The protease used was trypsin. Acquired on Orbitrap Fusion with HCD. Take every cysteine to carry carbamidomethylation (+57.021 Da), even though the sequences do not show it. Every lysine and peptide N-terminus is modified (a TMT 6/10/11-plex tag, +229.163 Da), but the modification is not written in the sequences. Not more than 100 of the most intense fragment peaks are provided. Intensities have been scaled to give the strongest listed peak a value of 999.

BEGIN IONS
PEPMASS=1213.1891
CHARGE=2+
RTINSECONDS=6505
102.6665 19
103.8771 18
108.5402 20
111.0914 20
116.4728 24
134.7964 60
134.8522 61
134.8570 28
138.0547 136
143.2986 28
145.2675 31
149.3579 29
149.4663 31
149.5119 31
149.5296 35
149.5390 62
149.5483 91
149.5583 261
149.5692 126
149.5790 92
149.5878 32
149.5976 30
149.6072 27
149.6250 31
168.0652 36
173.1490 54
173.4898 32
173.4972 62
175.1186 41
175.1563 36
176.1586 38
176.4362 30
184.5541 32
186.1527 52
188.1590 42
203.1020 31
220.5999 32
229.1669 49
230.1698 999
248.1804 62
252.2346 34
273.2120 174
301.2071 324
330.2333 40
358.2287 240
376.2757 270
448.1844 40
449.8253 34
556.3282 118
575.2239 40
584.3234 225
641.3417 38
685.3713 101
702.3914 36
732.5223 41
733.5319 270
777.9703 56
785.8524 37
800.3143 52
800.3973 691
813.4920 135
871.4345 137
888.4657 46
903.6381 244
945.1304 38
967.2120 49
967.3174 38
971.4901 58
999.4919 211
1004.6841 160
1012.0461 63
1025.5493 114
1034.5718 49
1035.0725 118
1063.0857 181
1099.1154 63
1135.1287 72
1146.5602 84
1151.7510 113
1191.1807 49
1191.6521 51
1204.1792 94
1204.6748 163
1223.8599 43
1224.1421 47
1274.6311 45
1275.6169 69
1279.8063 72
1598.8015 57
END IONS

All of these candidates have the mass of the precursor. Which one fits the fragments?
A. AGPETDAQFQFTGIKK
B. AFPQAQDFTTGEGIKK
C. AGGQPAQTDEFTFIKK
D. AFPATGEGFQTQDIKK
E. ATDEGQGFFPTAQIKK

A fits best.

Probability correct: 0.99
Fragment ions: intact tag (230.1698); a1 (273.2120); b1 (301.2071); a2 (330.2333); b2 (358.2287); y1 (376.2757); a4 (556.3282); b4 (584.3234); b5 (685.3713); y2 (733.5319); y9++ (777.9703); b6 (800.3973); y10++ (813.4920); b7 (871.4345); y4 (903.6381); b8 (999.4919); y5 (1004.6841); b15++ (1025.5493); y14++ (1034.5718); y14++ 13C (1035.0725); y15++ (1063.0857); b9 (1146.5602); y6 (1151.7510); precursor-H2O++ (1204.1792); precursor-NH3++ (1204.6748); y7 (1279.8063)